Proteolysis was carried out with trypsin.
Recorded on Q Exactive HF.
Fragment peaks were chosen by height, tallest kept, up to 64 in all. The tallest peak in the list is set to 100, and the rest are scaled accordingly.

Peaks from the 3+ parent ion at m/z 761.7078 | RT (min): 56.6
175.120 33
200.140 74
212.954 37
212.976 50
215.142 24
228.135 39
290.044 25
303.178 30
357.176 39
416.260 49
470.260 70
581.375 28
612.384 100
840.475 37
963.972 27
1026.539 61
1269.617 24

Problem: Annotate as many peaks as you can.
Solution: 175.120 [y1] | 200.140 [a2] | 228.135 [b2] | 303.178 [y2] | 357.176 [b3] | 416.260 [y3] | 470.260 [b4] | 612.384 [y5] | 840.475 [y7] | 963.972 [y16(2+)] | 1026.539 [y9] | 1269.617 [y11]

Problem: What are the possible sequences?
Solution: NIELIC[Propionamide]QENEGENNPVLQR
Confidence in the match: 0.99

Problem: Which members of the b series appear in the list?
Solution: b2, b3 and b4.

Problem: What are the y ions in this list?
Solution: y1, y2, y3, y5, y7, y9, y11 and y16.

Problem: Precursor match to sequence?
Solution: The deviation from the calculated m/z of 761.7060 is +2.4 ppm.

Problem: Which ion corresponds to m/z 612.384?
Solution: The peak at m/z 612.384 comes from y5, that is, the last 5 residues (PVLQR), charge 1+.